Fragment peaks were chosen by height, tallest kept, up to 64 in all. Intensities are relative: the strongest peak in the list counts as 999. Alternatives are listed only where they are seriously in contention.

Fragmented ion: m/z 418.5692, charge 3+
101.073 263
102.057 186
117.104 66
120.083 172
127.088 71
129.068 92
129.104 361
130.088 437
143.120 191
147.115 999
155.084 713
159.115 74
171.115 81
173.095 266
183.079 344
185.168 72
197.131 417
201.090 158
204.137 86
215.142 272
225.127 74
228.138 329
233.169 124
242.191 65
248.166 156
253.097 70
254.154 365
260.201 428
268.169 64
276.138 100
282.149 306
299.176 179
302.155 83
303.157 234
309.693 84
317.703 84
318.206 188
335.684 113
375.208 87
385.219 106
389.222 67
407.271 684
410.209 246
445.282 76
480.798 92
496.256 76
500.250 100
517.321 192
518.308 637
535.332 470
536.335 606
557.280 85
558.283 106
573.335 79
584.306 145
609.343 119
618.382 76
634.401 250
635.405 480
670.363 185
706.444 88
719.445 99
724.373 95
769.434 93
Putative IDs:
1. EIEIVGIHDTK (75%)
2. none of these (25%)
Neutral mass: 1252.686 Da
Assigned peaks: 102.057 is a1 | 129.104 is y1-H2O | 130.088 is y1-NH3 | 147.115 is y1 | 173.095 is y3-H2O^2 | 215.142 is a2 | 225.127 is b2-H2O | 248.166 is y2 | 335.684 is y6^2 | 385.219 is y7^2 | 500.250 is y4 | 670.363 is y6 | 769.434 is y7

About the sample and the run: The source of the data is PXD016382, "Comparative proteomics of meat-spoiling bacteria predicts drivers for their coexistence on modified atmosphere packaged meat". Conditions of this sample: material: bacterial cells; medium: meat simulation medium; time: exponential growth phase. Digested with trypsin. Peptides were fragmented with HCD and the spectra were recorded on Q Exactive HF-X.